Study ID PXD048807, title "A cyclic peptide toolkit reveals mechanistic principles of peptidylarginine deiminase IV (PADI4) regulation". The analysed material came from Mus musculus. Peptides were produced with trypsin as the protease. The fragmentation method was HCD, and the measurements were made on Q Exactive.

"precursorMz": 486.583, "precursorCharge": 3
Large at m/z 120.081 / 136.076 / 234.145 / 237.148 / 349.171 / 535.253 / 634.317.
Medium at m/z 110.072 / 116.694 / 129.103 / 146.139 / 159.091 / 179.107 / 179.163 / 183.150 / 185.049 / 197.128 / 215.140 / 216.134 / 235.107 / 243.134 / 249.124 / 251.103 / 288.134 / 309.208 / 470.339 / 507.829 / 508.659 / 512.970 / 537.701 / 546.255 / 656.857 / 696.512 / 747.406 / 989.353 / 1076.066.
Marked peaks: y2 (234.145), y3 (349.171), y4 (535.253), y5 (634.317), y6 (747.406), b2 (243.134), y1-H2O (129.103), y2-H2O (216.134), a2 (215.140), internal FS (235.107), internal SY (251.103), F immonium (120.081), Y immonium (136.076), W immonium (159.091)
Candidate: ELAFSYLVWDSK
Match confidence: 99%
PTMs: none
Molecular formula: C70H100N14O20
Calculated monoisotopic mass: 1456.7238 Da
Matched intensity: 63%
Backbone bonds with an ion: 6 of 11
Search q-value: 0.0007
Protein: LINE-1 type transposase domain-containing protein 1 (L1td1, Q587J6)
Organism: Mus musculus